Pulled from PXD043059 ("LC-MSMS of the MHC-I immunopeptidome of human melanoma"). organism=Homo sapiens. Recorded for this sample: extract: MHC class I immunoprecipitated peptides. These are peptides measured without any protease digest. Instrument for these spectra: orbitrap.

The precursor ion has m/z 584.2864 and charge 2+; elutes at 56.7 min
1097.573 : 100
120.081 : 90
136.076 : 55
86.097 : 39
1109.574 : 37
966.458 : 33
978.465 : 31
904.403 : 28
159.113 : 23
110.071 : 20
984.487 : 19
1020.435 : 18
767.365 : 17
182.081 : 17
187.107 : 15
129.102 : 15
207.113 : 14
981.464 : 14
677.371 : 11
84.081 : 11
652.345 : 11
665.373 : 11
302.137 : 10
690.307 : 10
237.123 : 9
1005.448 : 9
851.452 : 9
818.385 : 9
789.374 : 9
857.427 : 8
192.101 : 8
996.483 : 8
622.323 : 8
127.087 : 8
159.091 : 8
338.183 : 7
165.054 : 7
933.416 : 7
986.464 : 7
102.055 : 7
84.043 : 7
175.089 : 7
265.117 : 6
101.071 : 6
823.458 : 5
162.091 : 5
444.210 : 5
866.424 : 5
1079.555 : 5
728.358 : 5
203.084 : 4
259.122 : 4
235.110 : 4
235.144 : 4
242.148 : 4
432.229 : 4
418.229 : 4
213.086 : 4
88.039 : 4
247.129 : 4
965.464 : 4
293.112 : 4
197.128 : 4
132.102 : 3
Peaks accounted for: 136.076 = immonium Y, 86.097 = immonium L/I, 159.113 = a2, 767.365 = y7, 182.081 = y1, 187.107 = b2, 981.464 = y9, 652.345 = y6, 302.137 = b3, 866.424 = y8, 88.039 = immonium D
Best candidate: SVDVDGGRSLY 0.99
Modified residues: none; From protein: Peroxisomal trans-2-enoyl-CoA reductase (PECR, Q9BY49); Location: 258-268; Taxon: Homo sapiens; Order taken from the database: S1-V2, G6-L10